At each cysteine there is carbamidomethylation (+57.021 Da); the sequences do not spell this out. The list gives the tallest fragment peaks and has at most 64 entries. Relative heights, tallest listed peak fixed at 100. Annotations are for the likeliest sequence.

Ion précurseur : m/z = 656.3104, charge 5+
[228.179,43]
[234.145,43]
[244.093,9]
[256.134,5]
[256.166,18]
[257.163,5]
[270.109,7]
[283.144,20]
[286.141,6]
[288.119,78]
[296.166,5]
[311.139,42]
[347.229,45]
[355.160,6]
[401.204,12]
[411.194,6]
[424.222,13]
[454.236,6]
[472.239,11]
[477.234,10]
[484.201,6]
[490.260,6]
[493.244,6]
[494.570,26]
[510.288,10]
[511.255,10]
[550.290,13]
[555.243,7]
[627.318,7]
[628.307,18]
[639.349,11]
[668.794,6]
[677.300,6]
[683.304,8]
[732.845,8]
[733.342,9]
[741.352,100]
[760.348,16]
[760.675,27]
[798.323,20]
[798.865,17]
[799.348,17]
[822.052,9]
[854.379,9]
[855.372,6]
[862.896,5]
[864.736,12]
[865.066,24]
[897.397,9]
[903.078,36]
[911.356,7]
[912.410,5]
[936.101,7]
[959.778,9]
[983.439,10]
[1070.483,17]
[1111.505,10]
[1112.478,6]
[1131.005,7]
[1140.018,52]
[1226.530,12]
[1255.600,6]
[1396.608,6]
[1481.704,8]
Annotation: 490.260 (y4) | 627.318 (y5 +H) | 1070.483 (y9) | 1255.600 (y11 +GK) | 628.307 (y11(2+)) | 1481.704 (y13 +PE) | 741.352 (y13(2+)) | 494.570 (y13(3+)) | 798.865 (y14(2+) +D) | 862.896 (y15(2+) +Q) | 1140.018 (y21(2+)) | 760.348 (y21(3+)) | 822.052 (y23(3+) +GK) | 864.736 (y25(3+) +GA) | 903.078 (y26(3+) +D) | 936.101 (y27(3+) +V) | 959.778 (y28(3+) +A) | 288.119 (b3 +SEA) | 401.204 (b4 +L) | 472.239 (b5 +A) | 257.163 (y2-H2O) | 854.379 (y15-NH3(2+)) | 1131.005 (y21-H2O(2+)) | 270.109 (b3-H2O) | 732.845 (b16-H2O(2+)) | 733.342 (b16-NH3(2+)) | 244.093 (internal QD) | 256.166 (internal ALA) | 286.141 (internal AVD) | 355.160 (internal PGAE) | 484.201 (internal PGAEE) | 555.243 (internal PGAEEA) | 865.066 (y25(3+) M+1)
Possible peptides:
1. SEALAVDGAGKPGAEEAQDPEGKGEQEHSQQK - 0.90
Formula: C134H213N41O55
Calculated mass: 3276.5131 Da
Error: +0.8 ppm
Matched intensity: 56%
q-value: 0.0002
From protein: Chromogranin-A (CHGA, P10645)
Protein positions: 272-303
Organism: Homo sapiens
Observed mass: 3276.516 Da
Stretches of unproven order: S1-A3, G8-A9, G10-K11, P12-A17, P20-E21, G22-K23, G24-E27, S29-K32

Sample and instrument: The sample was obtained from Homo sapiens. Peptides were generated by digestion with trypsin. The experiment used HCD for fragmentation.